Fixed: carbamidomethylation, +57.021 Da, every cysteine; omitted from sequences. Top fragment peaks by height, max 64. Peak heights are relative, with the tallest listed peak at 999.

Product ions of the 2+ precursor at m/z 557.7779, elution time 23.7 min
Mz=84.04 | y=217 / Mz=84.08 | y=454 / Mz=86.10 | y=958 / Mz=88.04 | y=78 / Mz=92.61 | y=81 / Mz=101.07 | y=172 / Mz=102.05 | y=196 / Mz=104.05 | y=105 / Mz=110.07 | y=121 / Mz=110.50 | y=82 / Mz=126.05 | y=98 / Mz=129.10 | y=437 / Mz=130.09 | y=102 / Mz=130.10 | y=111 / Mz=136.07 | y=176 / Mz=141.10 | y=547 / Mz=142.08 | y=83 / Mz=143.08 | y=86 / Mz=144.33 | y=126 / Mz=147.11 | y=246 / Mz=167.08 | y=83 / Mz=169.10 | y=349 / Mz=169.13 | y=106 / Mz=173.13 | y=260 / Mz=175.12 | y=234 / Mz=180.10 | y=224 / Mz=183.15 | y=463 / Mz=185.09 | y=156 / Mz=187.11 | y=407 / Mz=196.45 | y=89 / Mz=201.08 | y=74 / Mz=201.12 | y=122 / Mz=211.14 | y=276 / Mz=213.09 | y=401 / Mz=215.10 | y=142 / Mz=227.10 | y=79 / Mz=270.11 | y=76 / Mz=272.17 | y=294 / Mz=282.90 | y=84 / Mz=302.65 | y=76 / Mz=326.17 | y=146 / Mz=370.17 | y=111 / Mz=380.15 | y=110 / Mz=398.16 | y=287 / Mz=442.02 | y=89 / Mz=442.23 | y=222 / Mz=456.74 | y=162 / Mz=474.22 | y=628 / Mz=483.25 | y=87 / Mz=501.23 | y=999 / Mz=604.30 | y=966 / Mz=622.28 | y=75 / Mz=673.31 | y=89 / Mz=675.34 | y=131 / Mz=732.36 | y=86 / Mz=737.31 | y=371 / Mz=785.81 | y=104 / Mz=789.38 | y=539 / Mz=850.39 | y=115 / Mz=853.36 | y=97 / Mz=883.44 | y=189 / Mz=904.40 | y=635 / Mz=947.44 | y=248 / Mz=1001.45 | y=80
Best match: LPDGGAPSASSR 99%
Chemical formula: C45H75N15O18
Explained intensity: 40%
Cleavages seen: 7 of 11
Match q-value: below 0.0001
Source protein: Family with sequence similarity 135 member A (FAM135A, A0A671WZA4)
Protein positions: 740-751
Protein's organism: Sparus aurata
Observed mass: 1113.541 Da
Residues the ladder does not order: P7-S11
Annotated peaks:
mz,ion
175.12,y1
604.30,y6
302.65,y6^2
675.34,y7
732.36,y8
789.38,y9
904.40,y10
1001.45,y11
501.23,y11^2
211.14,b2
326.17,b3
183.15,a2
270.11,int. PDG
398.16,int. PDGGA
86.10,immonium L/I
88.04,immonium D

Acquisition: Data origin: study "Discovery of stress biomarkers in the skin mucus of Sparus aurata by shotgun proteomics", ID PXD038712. The sample was taken from Sparus aurata. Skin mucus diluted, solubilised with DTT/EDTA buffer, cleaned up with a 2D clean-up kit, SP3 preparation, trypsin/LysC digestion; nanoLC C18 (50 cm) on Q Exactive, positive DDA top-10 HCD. Experimental condition: material: skin mucus; treatment: hypoxia. The protein sample was treated with trypsin for digestion. The peptides were measured on Q Exactive.